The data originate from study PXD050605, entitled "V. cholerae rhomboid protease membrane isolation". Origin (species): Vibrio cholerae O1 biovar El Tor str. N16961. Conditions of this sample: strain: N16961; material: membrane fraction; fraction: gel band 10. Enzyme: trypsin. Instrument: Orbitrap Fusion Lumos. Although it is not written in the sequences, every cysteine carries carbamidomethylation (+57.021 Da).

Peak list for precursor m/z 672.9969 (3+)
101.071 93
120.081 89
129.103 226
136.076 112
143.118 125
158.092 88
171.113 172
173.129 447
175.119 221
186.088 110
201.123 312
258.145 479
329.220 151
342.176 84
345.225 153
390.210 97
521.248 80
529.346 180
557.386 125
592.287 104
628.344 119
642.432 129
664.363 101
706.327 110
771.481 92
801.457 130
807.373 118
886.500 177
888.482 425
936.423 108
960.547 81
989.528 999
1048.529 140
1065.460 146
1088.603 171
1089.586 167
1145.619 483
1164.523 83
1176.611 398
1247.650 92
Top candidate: VNQVGQQVVEETNAMSQR (99%)
Theoretical neutral mass: 2015.9695 Da; Precursor mass error: -0.3 ppm; Explained intensity: 17%; Bond coverage: 10 of 17; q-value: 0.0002; Source protein: Methyl-accepting chemotaxis protein (VC_A0008, Q9KNF6); Position in protein: 278-295
Labelled peaks:
175.119,y1+
390.210,y3+
521.248,y4+
592.287,y5+
706.327,y6+
807.373,y7+
936.423,y8+
1065.460,y9+
1164.523,y10+
342.176,b3+
158.092,y1-NH3+
101.071,immonium Q